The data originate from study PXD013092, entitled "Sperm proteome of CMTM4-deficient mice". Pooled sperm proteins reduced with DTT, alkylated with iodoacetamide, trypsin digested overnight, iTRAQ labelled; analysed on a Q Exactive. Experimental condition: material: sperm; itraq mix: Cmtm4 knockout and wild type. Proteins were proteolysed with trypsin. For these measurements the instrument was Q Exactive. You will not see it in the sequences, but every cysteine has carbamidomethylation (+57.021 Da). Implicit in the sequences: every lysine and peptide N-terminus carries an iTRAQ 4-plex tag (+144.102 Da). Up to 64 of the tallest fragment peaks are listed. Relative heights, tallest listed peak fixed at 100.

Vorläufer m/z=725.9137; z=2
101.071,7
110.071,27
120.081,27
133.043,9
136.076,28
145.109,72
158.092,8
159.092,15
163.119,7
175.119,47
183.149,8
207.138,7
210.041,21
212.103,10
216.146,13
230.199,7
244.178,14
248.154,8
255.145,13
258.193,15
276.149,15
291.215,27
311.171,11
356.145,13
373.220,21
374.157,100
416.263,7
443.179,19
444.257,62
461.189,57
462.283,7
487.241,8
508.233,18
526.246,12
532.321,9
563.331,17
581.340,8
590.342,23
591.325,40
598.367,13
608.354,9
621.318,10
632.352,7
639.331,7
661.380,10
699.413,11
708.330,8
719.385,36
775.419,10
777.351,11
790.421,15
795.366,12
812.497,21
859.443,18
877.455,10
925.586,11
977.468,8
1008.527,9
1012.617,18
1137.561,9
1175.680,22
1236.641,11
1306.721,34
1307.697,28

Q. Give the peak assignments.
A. 175.119 (y1 +R), 598.367 (y5), 699.413 (y6 +T), 812.497 (y7 +I), 925.586 (y8 +I), 1012.617 (y9 +S), 1175.680 (y10 +Y), 276.149 (b1 +M), 526.246 (b3 +YS), 639.331 (b4 +I), 158.092 (y1-NH3), 581.340 (y5-NH3), 508.233 (b3-H2O), 621.318 (b4-H2O), 248.154 (a1), 311.171 (int PNV), 136.076 (imm Y), 145.109 (tag ion)

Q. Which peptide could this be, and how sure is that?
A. MYSIITPNVLR (very high, 99%)

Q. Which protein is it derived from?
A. Complement C3 (C3, P01027), residues 27 to 37.

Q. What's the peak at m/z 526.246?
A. The signal at m/z 526.246 corresponds to b3, namely the first 3 residues (MYS), charge 1+.

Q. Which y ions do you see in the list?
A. y1, y5, y6, y7, y8, y9 and y10.